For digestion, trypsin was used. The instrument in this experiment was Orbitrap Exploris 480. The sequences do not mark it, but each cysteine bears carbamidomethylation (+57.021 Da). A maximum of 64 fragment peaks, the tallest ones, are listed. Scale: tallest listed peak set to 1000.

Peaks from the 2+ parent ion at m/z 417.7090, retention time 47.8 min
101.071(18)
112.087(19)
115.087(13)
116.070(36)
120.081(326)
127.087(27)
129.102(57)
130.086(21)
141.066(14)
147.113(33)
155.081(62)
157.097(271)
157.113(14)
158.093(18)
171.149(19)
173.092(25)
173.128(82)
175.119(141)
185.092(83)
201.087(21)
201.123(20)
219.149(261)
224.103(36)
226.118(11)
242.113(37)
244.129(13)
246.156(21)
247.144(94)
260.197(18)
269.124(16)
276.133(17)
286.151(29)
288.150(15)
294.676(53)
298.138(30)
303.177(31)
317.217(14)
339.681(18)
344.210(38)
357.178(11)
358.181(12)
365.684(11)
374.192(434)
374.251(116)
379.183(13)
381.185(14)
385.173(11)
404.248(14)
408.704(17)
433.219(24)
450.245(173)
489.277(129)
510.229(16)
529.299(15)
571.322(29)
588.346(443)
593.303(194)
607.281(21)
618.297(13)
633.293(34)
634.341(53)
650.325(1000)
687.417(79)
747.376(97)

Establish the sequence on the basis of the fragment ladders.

The precursor sits at m/z 417.7090 with charge 2+, so the neutral mass is 833.403 Da.

y ions: C-terminus first, starting mass water plus a proton (19.018):
y1 175.119: +156.101 = R
y2 303.177: +128.058 = Q
y3 450.245: +147.068 = F
y4 593.303: +143.058 = E(+14.02)
y5 650.325: +57.022 = G
y6 747.376: +97.051 = P
Intact peptide (MH+) less the final y ion: 87.03 = S

b ions in order from the N-terminus, measured from a proton (1.007):
b2 185.092: +184.085 = a gap (could be P + S, in either order)
b3 242.113: +57.021 = G
b4 385.173: +143.060 = E(+14.02)
Delta mass, final b ion to full peptide (MH+ minus water): 431.23 = an unread stretch

The spectrum matches SPGE(me)FQR, whose calculated mass is 833.403 Da.

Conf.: 0.90
What each peak is: 101.071 Q immonium, 112.087 R-NH3 immonium, 120.081 F immonium, 127.087 int. PG-CO, 155.081 int. PG, 157.097 a_2, 158.093 y_1-NH3, 173.092 int. GE(me)-CO, 175.119 y_1, 185.092 b_2, 201.087 int. GE(me), 224.103 b_3-H2O, 242.113 b_3, 276.133 int. FQ, 286.151 y_2-NH3, 288.150 y_4-H2O++, 298.138 int. PGE(me), 303.177 y_2, 357.178 a_4, 374.192 y_6++, 385.173 b_4, 408.704 precursor-H2O++, 433.219 y_3-NH3, 450.245 y_3, 593.303 y_4, 633.293 y_5-NH3, 650.325 y_5, 747.376 y_6